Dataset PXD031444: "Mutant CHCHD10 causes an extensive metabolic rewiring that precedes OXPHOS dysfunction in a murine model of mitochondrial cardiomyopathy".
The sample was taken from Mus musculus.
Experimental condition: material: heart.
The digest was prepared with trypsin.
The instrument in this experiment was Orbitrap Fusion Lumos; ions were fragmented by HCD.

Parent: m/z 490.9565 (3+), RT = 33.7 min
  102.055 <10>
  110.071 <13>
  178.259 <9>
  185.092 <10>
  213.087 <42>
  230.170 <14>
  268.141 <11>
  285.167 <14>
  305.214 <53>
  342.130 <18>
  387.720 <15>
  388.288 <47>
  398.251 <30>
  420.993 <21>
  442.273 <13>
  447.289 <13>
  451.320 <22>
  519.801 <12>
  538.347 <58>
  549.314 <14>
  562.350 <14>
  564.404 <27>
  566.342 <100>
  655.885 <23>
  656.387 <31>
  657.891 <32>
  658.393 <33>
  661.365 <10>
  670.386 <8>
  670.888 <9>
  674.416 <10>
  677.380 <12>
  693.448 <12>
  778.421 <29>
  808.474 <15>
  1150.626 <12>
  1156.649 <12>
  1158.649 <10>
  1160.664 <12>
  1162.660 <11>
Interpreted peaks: 564.40 y2; 693.45 y3; 808.47 y4; 285.17 b2; 398.25 b3; 566.34 b5; 778.42 b7; 670.39 b9^2+; 268.14 b2-17; 549.31 b5-17; 538.35 a5; 342.13 PDE internal; 677.38 DEK(+304.21) internal; 102.06 Imm-E; 305.21 cleaved tag; 670.89 b9^2+ 13C
Best match: QRLPAPDEK(+304.21)I 99%
Mods: a TMTpro tag on K9; Precursor mass error: -3.4 ppm; Share of listed intensity explained: 49%; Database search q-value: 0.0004; Measured neutral mass: 1469.848 Da; Order not fixed by the main ion series: Q1-R2, P4-A5